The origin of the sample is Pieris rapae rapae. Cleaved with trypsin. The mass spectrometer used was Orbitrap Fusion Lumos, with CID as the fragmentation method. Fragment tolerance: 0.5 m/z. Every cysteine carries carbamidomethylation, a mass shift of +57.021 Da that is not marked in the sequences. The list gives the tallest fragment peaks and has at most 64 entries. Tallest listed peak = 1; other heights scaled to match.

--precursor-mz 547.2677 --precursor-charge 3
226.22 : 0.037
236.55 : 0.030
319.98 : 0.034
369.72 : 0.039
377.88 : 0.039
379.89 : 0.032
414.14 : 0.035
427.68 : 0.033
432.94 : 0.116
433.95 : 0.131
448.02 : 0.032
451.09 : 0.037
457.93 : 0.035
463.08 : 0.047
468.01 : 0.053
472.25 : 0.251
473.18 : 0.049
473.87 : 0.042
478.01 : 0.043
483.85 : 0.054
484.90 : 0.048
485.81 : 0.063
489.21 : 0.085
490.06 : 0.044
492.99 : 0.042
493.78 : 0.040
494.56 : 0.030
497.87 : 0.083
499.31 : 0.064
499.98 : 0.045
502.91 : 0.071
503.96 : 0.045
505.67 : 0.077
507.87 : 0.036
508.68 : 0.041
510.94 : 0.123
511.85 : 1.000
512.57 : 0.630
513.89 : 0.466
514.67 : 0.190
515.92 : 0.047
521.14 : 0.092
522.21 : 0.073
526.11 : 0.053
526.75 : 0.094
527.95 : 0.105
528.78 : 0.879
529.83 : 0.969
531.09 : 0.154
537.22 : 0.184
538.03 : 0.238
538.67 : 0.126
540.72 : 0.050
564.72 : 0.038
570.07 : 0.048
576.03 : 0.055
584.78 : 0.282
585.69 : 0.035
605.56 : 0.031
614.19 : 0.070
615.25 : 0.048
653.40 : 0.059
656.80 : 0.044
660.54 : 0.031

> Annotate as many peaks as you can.
614.19: y6+
513.89: b10++
584.78: b12++ +AA
472.25: y4+ or y9++

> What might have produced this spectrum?
AKEEAPAEEAAAPAER (confidence 85%); alternatively other (confidence 15%)

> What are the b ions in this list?
b10 and b12.